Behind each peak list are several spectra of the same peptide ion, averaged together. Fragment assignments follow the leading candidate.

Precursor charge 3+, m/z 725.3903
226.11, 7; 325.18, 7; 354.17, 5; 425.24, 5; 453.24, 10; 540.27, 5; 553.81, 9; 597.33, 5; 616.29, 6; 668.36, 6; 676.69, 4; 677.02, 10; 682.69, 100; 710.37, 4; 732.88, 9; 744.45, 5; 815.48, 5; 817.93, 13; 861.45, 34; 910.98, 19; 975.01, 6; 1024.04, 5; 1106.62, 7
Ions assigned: 744.45 = y8 | 815.48 = y9 +A | 1106.62 = y12 +PGH | 553.81 = y12++ | 597.33 = y13++ +S | 668.36 = y15++ +AA | 732.88 = y16++ +E | 817.93 = y18++ +GI | 861.45 = y19++ +S | 910.98 = y20++ +V | 975.01 = y21++ +Q | 682.69 = y22+++ +P | 226.11 = b3 +GAP | 354.17 = b4 +Q | 453.24 = b5 +V | 540.27 = b6 +S | 710.37 = b8 +GI | 425.24 = a5 | 325.18 = internal PQV
Peptide: GAPQVSGIEAASPGHAAVTAALAK
Certainty: 0.90
Mods: none; Formula: C94H156N28O31; Calculated mass: 2173.1491 Da; Explained intensity: 91%; Order not shown by the fragments: G1-A2, G7-I8, P13-H15, A17-K24

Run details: Material from Zea mays was analysed. Fragmentation was carried out by CID.